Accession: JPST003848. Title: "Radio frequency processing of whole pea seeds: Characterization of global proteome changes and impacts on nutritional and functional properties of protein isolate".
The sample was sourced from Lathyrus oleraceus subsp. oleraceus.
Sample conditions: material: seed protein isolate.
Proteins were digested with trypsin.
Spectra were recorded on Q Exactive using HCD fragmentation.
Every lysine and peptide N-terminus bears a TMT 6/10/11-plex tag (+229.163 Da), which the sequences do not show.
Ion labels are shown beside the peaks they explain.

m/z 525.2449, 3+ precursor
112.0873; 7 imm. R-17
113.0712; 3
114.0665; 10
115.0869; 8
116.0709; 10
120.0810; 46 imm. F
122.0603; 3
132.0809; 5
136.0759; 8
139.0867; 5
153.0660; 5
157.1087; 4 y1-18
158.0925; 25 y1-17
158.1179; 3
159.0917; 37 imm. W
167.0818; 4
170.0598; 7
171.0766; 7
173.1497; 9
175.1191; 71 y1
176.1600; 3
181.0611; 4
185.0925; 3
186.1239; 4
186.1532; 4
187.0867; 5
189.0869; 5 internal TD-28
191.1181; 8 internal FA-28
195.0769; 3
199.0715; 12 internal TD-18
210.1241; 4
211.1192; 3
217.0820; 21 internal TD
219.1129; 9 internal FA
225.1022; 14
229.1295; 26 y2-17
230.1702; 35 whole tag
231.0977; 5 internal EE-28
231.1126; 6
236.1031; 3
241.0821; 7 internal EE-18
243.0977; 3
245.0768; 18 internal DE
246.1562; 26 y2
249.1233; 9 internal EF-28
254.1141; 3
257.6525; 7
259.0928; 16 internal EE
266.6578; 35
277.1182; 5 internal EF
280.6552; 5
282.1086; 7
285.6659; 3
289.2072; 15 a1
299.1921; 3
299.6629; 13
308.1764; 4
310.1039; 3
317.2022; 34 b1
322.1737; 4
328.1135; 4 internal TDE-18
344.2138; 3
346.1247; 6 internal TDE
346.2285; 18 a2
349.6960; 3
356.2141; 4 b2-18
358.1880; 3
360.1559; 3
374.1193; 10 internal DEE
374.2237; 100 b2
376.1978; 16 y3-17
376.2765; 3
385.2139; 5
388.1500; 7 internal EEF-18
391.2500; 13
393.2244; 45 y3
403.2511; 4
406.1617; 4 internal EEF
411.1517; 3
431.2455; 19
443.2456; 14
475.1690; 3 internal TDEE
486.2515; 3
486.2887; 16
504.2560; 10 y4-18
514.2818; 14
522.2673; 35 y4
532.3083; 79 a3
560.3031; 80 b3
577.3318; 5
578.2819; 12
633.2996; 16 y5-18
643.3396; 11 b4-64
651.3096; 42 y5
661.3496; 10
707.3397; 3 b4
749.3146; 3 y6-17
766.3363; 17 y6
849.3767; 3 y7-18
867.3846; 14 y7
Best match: SGWM[+15.9949]TDEEFAR (99%)
PTMs: oxidation on M4
Error: +3.0 ppm
Intensity explained: 73%
Neutral mass: 1572.713 Da